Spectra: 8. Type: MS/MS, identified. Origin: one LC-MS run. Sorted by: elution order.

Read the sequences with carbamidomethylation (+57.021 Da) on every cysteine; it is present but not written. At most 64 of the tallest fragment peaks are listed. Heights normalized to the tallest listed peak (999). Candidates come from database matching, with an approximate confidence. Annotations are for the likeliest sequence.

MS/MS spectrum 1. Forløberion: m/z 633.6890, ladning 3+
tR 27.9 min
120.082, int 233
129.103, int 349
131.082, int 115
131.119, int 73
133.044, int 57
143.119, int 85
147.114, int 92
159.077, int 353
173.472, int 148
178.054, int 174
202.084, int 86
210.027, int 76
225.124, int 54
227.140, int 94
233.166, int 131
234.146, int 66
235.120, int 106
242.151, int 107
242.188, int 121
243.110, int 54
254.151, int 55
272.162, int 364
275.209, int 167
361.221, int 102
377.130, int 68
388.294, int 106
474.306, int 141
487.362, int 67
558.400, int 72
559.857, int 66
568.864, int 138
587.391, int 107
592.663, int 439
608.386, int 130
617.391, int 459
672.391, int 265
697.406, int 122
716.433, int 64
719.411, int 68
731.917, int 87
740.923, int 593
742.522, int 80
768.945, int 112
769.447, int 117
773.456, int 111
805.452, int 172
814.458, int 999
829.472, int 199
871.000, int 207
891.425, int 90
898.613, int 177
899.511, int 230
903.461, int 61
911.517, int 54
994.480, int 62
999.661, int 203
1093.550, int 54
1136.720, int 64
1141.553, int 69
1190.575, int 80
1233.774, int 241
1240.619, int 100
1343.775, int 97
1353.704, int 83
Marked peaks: imm F at 120.082; y1-18 at 129.103; a2 at 131.082; imm C(cam) at 133.044; y1 at 147.114; b2 at 159.077; PH internal at 235.120; LK internal at 242.188; b3-18 at 254.151; b3 at 272.162; y2 at 275.209; y3 at 388.294; y4 at 487.362; y5 at 558.400; y11-18^2 at 559.857; y11^2 at 568.864; y12-18^2 at 608.386; y12^2 at 617.391; y13^2 at 697.406; y14-18^2 at 731.917; y14^2 at 740.923; y7 at 742.522; y15-18^2 at 805.452; y15^2 at 814.458; y16^2 at 871.000; y9 at 898.613; y17^2 at 899.511; y10 at 999.661; y11 at 1136.720; y12 at 1233.774
Ranking:
1) TGLFSCPHTGVALAVLKK, 99%
Protein: Threonine synthase (KsCSTR_15440, Q1Q1K9)
Residues: 358-375
Order taken from the database: G10-V11, A12-L13

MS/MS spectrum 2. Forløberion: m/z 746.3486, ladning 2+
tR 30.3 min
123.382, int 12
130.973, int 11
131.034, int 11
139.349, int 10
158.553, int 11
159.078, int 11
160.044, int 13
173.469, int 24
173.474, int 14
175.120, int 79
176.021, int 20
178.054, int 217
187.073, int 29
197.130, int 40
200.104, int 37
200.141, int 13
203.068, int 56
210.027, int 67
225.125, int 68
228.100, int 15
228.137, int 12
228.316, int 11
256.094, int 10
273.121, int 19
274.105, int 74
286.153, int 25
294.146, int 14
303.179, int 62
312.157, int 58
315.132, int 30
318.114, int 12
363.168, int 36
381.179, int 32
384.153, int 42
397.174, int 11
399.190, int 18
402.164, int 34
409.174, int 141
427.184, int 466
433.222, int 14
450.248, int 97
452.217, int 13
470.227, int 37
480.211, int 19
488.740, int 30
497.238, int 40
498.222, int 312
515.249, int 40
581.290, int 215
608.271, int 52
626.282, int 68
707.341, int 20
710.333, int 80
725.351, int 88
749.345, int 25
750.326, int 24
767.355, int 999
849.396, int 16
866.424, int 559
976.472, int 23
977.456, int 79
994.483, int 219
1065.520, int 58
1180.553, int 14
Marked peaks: DA-28 internal at 159.078; y1 at 175.120; DA internal at 187.073; a2 at 197.130; AQ internal at 200.104; QV-28 internal at 200.141; SD internal at 203.068; b2 at 225.125; QV internal at 228.137; SDA-18 internal at 256.094; SDA internal at 274.105; y2-17 at 286.153; b3-18 at 294.146; y2 at 303.179; b3 at 312.157; DAQ internal at 315.132; GEM internal at 318.114; a4 at 399.190; SDAQ internal at 402.164; b4-18 at 409.174; b4 at 427.184; y3-17 at 433.222; y3 at 450.248; a5 at 470.227; b5-18 at 480.211; y8-18^2 at 488.740; b5 at 498.222; y4 at 581.290; b6-18 at 608.271; b6 at 626.282; b7-18 at 707.341; y5 at 710.333; b7 at 725.351; y6-18 at 749.345; y6-17 at 750.326; y6 at 767.355; y7-17 at 849.396; y7 at 866.424; y8-18 at 976.472; y8-17 at 977.456; y8 at 994.483; y9 at 1065.520; y10 at 1180.553
Ranking:
1) [Gln->pyro-Glu]-QLSDAQVGEMFQR, 99%
Protein: Hemerythrin HHE cation binding domain protein (KsCSTR_40340, Q1Q7N9)
Residues: 220-232
Order taken from the database: Q1-L2

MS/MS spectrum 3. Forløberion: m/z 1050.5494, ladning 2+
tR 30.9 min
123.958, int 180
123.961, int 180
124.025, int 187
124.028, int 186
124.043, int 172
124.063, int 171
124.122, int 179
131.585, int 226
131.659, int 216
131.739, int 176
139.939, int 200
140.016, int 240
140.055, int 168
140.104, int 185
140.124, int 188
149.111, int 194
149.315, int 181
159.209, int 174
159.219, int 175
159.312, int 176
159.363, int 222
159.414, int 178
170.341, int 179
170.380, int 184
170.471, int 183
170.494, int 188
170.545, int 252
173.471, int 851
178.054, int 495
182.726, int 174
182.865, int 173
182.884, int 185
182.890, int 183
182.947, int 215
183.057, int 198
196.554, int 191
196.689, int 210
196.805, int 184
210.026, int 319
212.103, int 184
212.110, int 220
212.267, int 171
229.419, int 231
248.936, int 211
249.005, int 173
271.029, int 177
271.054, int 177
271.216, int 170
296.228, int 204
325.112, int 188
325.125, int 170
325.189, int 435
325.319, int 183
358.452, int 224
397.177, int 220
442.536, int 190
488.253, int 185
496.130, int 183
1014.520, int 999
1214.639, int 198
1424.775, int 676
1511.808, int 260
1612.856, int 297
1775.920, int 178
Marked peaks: b2 at 212.103; b3 at 325.189; b4 at 488.253; y9 at 1014.520; y11 at 1214.639; b14 at 1424.775; y14 at 1511.808; y15 at 1612.856; y16 at 1775.920
Ranking:
1) NPIYTSPLSLPGAIINNCR, 90%
Protein: Glucose-1-phosphate adenylyltransferase (glgC, Q1PUT0)
Residues: 286-304
Order taken from the database: N1-P2, S6-L8, S9-L10, P11-I14, I15-R19

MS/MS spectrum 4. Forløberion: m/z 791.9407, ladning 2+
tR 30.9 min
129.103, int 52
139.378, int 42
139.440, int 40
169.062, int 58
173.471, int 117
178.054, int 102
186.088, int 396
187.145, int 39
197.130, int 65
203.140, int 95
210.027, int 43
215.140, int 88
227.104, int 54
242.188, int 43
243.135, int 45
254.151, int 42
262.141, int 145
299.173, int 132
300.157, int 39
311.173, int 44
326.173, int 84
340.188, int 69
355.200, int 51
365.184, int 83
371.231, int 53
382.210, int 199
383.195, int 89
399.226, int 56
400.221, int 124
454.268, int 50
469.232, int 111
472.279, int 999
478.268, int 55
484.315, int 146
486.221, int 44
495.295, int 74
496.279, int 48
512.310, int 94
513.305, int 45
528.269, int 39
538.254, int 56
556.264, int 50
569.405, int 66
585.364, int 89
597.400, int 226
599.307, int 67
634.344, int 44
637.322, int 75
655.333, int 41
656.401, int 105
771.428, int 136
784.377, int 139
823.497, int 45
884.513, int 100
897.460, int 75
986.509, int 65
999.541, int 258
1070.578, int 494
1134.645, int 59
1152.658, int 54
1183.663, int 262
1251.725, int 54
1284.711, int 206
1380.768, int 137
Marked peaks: y1-18 at 129.103; b2-17 at 169.062; b2 at 186.088; LT-28 internal at 187.145; LT-18 internal at 197.130; LT internal at 215.140; y2 at 262.141; b3 at 299.173; LAD internal at 300.157; PID internal at 326.173; b4-18 at 382.210; b4-17 at 383.195; b4 at 400.221; y4-18 at 454.268; y4 at 472.279; b5-18 at 495.295; b5-17 at 496.279; b5 at 513.305; y5 at 585.364; y12-17^2 at 634.344; y6 at 656.401; y7 at 771.428; y8 at 884.513; y9 at 999.541; y10 at 1070.578; y11 at 1183.663; y12 at 1284.711; y13-17 at 1380.768
Ranking:
1) ANLTLADLDALPIDK, 99%
Protein: RidA family protein (KsCSTR_11150, Q1PYJ8)
Residues: 2-16
Order taken from the database: A1-N2, P12-I13, D14-K15
Further peaks fit a co-eluting peptide: LKEIIPEIESVELA, 2+, precursor 791.95. Ions: y2 at 203.140; b2 at 242.188; b3 at 371.231; b4 at 484.315; b5 at 597.400; b7 at 823.497; y9 at 986.509; b10 at 1152.658; b11 at 1251.725

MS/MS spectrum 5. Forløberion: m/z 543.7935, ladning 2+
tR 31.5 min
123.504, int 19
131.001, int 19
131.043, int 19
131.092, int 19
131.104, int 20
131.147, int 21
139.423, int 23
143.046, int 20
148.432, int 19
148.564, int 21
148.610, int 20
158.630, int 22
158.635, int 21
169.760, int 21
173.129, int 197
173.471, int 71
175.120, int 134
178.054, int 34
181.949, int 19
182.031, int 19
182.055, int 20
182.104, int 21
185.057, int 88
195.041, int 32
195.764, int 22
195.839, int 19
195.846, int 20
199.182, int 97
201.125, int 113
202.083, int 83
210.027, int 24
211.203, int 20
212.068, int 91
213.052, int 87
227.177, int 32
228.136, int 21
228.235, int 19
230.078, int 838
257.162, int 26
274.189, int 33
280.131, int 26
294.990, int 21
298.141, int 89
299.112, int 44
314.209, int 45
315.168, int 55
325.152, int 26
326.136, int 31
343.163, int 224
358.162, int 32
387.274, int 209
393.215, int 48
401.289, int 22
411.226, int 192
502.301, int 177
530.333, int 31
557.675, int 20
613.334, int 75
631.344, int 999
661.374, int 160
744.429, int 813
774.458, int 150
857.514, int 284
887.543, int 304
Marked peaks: y1 at 175.120; LI-28 internal at 199.182; a2 at 202.083; b2-18 at 212.068; b2-17 at 213.052; LI internal at 227.177; NL internal at 228.136; b2 at 230.078; y2-17 at 257.162; y2 at 274.189; a3 at 315.168; b3-18 at 325.152; b3-17 at 326.136; b3 at 343.163; IED internal at 358.162; y3 at 387.274; y4 at 502.301; y5-18 at 613.334; y5 at 631.344; y6 at 744.429; y7 at 857.514
Ranking:
1) DNLIEDLVR, 99%
Protein: Transcription antitermination protein NusB (nusB, Q1PUX1)
Residues: 346-354
Order taken from the database: D1-N2
Further peaks fit a co-eluting peptide: TVLIMELIR, 2+, precursor 544.33. Ions: b2 at 201.125; b3 at 314.209; y3 at 401.289; y4 at 530.333; y5 at 661.374; y6 at 774.458; y7 at 887.543

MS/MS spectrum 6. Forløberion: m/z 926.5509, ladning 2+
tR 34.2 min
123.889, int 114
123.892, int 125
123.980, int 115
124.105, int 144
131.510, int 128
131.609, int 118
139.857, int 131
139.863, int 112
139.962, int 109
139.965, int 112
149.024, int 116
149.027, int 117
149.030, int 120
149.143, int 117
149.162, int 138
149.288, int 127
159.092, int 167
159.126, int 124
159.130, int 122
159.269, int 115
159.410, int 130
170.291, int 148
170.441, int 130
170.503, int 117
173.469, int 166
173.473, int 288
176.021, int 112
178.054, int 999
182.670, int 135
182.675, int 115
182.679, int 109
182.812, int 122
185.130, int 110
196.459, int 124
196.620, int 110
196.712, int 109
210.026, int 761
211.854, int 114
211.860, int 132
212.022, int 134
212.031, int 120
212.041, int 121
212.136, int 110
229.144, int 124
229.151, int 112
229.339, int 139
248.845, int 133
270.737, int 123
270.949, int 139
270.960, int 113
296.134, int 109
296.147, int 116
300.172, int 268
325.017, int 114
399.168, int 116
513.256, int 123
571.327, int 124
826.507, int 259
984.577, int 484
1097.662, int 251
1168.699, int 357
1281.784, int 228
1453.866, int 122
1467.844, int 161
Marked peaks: imm W at 159.092; b2 at 300.172; b5 at 571.327; y8 at 826.507; y10 at 984.577; y11 at 1097.662; y12 at 1168.699; y13 at 1281.784; y15 at 1453.866
Ranking:
1) LWVTAIAIGTPIVGAEIK, 90%
Order taken from the database: L1-W2, T4-A5, G9-T10, P11-K18

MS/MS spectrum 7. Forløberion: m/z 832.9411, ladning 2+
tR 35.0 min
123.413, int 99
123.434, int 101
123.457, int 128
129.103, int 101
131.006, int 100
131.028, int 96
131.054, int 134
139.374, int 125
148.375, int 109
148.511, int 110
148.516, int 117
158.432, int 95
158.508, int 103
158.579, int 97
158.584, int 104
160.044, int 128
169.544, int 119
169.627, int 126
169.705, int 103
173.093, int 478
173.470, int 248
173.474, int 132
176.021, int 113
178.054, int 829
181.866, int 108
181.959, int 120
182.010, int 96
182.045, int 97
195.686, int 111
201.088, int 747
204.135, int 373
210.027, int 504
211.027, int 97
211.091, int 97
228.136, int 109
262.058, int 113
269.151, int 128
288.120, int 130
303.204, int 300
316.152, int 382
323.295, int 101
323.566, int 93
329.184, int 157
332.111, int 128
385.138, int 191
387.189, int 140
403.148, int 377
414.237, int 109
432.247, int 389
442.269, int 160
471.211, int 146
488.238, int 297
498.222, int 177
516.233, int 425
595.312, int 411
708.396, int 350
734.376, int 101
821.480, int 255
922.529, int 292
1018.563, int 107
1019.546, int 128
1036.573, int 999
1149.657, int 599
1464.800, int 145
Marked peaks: y1-18 at 129.103; a2 at 173.093; b2 at 201.088; y2 at 204.135; IN internal at 228.136; b3 at 288.120; y3 at 303.204; SDL internal at 316.152; INT internal at 329.184; ESD internal at 332.111; b4-18 at 385.138; b4 at 403.148; y4-18 at 414.237; y4 at 432.247; LINT internal at 442.269; a5 at 488.238; b5-18 at 498.222; b5 at 516.233; y5 at 595.312; y6 at 708.396; y7 at 821.480; y8 at 922.529; y9-18 at 1018.563; y9-17 at 1019.546; y9 at 1036.573; y10 at 1149.657; y13 at 1464.800
Ranking:
1) AESDLINTLLYEVGK, 99%
Protein: MoxR-like ATPase in aerotolerance operon (KsCSTR_19160, Q1Q2G9)
Residues: 14-28
Order taken from the database: A1-E2, G14-K15

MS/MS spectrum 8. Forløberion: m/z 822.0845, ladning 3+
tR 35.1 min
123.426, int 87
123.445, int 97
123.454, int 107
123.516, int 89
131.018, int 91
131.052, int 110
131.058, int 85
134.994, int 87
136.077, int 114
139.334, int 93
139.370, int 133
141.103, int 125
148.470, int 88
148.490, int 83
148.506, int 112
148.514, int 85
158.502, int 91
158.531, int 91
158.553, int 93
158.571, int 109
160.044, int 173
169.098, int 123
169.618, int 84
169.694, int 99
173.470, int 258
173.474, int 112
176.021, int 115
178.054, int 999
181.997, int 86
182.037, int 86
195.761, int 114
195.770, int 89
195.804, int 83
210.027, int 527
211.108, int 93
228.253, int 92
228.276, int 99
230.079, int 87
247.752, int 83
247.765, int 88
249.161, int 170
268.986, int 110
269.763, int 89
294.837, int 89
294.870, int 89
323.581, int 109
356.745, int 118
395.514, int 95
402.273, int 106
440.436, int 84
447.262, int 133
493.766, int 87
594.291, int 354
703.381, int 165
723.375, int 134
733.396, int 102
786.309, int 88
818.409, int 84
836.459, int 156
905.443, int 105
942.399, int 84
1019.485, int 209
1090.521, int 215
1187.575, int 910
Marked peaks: imm Y at 136.077; a2 at 249.161; y4 at 402.273; y11^2 at 594.291; y6 at 703.381; b6 at 723.375; y7 at 818.409; b7 at 836.459; y8 at 905.443; y9 at 1019.485; y10 at 1090.521; y11 at 1187.575
Ranking:
1) LYEGLFLIDNVPANSDWDGVVK, 90%
Protein: Small ribosomal subunit protein bS6 (RpsF, Q1Q7G9)
Residues: 3-24
Order taken from the database: L1-F6, I8-V11, W17-D18, G19-K22

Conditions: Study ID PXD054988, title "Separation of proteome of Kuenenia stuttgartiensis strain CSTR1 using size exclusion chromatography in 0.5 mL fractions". The origin of the sample is Candidatus Kuenenia stuttgartensis. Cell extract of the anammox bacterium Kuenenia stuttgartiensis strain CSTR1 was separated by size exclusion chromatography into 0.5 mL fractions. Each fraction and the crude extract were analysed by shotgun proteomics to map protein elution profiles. Sample details: run type: fraction series; strain: CSTR1; material: cell extract; extract: size exclusion fraction F18 (0.5 mL); fraction: F18. Protease for the digest: trypsin. For these measurements the instrument was Orbitrap Fusion and fragmentation was done by HCD.